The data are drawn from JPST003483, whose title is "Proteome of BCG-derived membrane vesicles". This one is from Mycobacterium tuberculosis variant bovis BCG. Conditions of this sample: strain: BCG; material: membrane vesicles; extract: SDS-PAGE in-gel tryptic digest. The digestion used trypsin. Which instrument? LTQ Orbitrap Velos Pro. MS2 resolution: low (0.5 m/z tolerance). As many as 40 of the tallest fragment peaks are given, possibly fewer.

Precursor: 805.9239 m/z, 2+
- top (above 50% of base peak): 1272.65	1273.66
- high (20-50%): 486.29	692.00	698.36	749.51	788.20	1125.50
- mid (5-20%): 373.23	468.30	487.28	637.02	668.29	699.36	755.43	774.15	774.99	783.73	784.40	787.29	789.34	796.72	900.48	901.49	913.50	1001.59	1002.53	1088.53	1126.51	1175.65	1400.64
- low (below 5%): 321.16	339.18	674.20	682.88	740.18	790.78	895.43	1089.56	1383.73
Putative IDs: {"LPQPSSTTTPDLTPR": 0.99}
Mods: none | Mass error: +1.3 ppm | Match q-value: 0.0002 | Source protein: Protein DipZ (dipZ, P9WG63) | Organism: Mycobacterium tuberculosis
Matched peaks:
- 321.16: b3-H2O
- 339.18: b3
- 373.23: y3
- 468.30: y4-H2O
- 486.29: y4
- 487.28: y4 13C
- 637.02: y12 2+
- 692.00: y13-H2O 2+
- 698.36: y6
- 699.36: y6 13C
- 749.51: y14 2+
- 784.40: a8
- 895.43: b9-H2O
- 900.48: y8
- 901.49: y8 13C
- 913.50: b9
- 1001.59: y9
- 1002.53: y9 13C
- 1088.53: y10
- 1089.56: y10 13C
- 1125.50: b11
- 1126.51: b11 13C
- 1175.65: y11
- 1272.65: y12
- 1273.66: y12 13C
- 1383.73: y13-NH3
- 1400.64: y13